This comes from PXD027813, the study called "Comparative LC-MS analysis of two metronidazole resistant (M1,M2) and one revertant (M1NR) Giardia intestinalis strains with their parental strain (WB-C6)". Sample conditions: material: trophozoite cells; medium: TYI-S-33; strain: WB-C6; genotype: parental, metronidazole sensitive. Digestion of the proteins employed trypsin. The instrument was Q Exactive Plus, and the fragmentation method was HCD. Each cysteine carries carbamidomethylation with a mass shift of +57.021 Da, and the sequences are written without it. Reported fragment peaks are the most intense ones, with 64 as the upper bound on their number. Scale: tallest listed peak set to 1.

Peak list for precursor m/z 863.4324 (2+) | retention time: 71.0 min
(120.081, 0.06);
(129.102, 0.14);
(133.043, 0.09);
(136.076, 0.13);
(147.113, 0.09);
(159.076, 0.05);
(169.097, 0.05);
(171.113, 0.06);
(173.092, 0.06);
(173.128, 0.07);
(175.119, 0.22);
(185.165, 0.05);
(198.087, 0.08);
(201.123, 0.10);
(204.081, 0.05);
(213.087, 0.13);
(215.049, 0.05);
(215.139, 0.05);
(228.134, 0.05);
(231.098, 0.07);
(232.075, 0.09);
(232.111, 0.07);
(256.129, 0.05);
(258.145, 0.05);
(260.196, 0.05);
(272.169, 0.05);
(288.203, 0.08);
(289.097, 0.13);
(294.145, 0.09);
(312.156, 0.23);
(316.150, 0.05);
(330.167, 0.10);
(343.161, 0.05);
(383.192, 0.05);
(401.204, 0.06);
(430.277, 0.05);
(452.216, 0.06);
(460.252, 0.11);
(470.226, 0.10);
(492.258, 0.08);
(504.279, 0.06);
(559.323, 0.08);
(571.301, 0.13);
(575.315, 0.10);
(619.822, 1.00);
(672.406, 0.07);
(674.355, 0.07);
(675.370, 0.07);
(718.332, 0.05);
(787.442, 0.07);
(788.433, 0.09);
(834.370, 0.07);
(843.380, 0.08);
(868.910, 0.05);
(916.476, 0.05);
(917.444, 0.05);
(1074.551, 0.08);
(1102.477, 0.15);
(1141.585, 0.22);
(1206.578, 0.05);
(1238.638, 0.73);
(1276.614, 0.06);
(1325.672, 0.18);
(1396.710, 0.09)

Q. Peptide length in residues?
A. Number of residues: 16.

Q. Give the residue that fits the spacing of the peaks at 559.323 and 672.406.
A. Between the peaks lies a gap of 113.083, matching leucine or isoleucine (L/I), for which the residue mass is 113.084.

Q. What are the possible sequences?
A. ETVASPPQEDLEALAR (99%)

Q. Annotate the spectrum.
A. 159.076 [internal-AS] | 171.113 [internal-VA] | 173.128 [internal-TV-CO] | 175.119 [y1] | 201.123 [internal-TV] | 213.087 [b2-H2O] | 231.098 [b2] | 256.129 [internal-ASP] | 258.145 [internal-VAS] | 312.156 [b3-H2O] | 330.167 [b3] | 383.192 [b4-H2O] | 401.204 [b4] | 430.277 [y4] | 452.216 [internal-PPQE] | 470.226 [b5-H2O] | 559.323 [y5] | 571.301 [y10²⁺] | 619.822 [y11²⁺] | 672.406 [y6] | 916.476 [y8] | 1141.585 [y10] | 1238.638 [y11] | 1325.672 [y12] | 1396.710 [y13]

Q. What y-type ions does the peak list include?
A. y1, y4, y5, y6, y8, y10, y11, y12 and y13.

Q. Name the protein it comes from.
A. Intraflagellar transport protein 54 (GL50803_009098, A8B976, Giardia intestinalis), residues 134 to 149.

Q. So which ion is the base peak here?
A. m/z 619.822 is assigned as y11²⁺, that is, the last 11 residues (PPQEDLEALAR), charge 2+.

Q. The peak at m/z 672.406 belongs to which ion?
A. The ion observed at m/z 672.406 is y6. It represents the last 6 residues (LEALAR), charge 1+.